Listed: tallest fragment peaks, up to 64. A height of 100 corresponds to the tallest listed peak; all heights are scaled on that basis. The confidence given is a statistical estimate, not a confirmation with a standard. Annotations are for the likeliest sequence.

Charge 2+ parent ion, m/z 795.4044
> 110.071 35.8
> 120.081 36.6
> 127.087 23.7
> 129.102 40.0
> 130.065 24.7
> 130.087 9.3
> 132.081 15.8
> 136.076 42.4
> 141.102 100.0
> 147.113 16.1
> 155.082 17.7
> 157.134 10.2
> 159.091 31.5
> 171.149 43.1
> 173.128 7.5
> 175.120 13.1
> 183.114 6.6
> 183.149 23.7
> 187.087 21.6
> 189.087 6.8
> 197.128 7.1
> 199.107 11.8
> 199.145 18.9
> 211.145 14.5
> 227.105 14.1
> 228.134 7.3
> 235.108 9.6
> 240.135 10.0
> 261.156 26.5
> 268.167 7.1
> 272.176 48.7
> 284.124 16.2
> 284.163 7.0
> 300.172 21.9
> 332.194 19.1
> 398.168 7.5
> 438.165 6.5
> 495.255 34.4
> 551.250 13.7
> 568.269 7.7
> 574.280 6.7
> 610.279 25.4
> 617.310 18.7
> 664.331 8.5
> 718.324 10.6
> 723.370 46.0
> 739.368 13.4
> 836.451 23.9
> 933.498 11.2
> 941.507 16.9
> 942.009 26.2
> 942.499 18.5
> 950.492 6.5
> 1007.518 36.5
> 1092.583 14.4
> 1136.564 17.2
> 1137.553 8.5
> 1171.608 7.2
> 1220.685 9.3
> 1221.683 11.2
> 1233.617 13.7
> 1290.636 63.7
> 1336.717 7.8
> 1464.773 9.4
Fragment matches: y_12 = 1290.636, a_2 = 272.176, y_6 = 723.370, imm(Y) = 136.076, y_1-18 = 129.102, y_9 = 1007.518, y_4 = 495.255, imm(W) = 159.091, y_2 = 261.156, y_5 = 610.279, y_7 = 836.451, b_2 = 300.172, y_3 = 332.194, y_11^2+ = 617.310, y_10 = 1136.564, int GPE = 284.124, y_1 = 147.113, y_11 = 1233.617, y_1-17 = 130.087, int PEGN = 398.168, y_8 = 950.492
Rank 1: LWGPEGNILDYANK (prob. 99%)
Formula: C73H108N18O22
Explained intensity: 45%
Backbone bonds with an ion: 12 of 13
Protein: Alpha-N-acetylglucosaminidase (NAGLU, P54802)
Protein positions: 648-661
Precursor neutral mass: 1588.794 Da
Order not fixed by the main ion series: L1-W2

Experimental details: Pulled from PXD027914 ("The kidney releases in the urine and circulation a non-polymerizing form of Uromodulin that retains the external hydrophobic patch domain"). The specimen is from Homo sapiens. Experimental condition: material: urine; method: Orbitrap Exploris 480, FAIMS 3 compensation voltages, 180 min gradient. Cleaved with trypsin. Ions fragmented via HCD.